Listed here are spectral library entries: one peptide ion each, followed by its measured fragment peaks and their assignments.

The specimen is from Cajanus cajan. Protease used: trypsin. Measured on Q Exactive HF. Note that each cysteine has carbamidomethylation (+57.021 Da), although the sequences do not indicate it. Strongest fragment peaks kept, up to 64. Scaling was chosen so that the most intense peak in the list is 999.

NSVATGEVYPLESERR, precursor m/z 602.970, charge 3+
130.09 56
136.08 78 = Y immonium
143.12 81 = internal-VA-CO
147.11 115
157.06 99
157.13 225
159.11 56 = internal-SV-CO
171.11 62 = internal-VA
174.09 196 = a_2+
175.12 244 = y_1+
184.07 105 = b_2-H2O+
185.13 295
187.07 71 = internal-GE
187.11 64 = internal-SV
202.08 175 = b_2+
204.13 198
212.10 79
224.10 63
229.12 56 = internal-EV
256.13 54
283.14 168 = b_3-H2O+
284.12 85 = b_3-NH3+
286.14 70 = internal-GEV
288.12 109 = internal-TGE
301.15 181 = b_3+
315.17 122
331.22 119 = y_2+
333.18 89
359.16 79 = internal-ATGE
387.19 55 = internal-TGEV
443.74 157 = y_7++
493.21 185
525.27 169 = y_8++
547.30 64 = y_4+
567.36 76
574.81 184 = y_9++
592.28 126
639.33 86 = y_10++
667.84 349 = y_11++
688.32 101
712.36 68 = internal-PLESER
718.36 523 = y_12++
730.38 68
744.88 115 = y_13-H2O++
753.88 999 = y_13++
761.85 198
784.36 55
794.40 68 = y_14-H2O++
803.42 381 = y_14++
811.39 185
821.35 88
826.44 82
846.91 153
851.92 71
869.45 230 = y_7-NH3+
886.48 222 = y_7+
931.42 138
989.44 76
1030.49 248
1032.51 173 = y_8-NH3+
1049.54 86 = y_8+
1101.53 128
1131.58 54 = b_11+
1418.64 53
ID confidence: 99%

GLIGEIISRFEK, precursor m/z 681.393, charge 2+
130.09 115 = y_1-NH3+
141.38 109
143.12 425 = a_2+
144.59 109
147.11 194 = y_1+
171.11 212 = b_2+
199.18 117
201.12 118 = internal-IS
211.14 160
277.08 169
300.16 116 = internal-IGE
302.58 447
368.22 121
390.17 127
470.34 485
540.30 123
666.36 419 = y_5+
778.04 120
779.44 463 = y_6+
874.51 156 = y_7-H2O+
892.53 393 = y_7+
1078.59 999 = y_9+
1191.67 143 = y_10+
ID confidence: 99%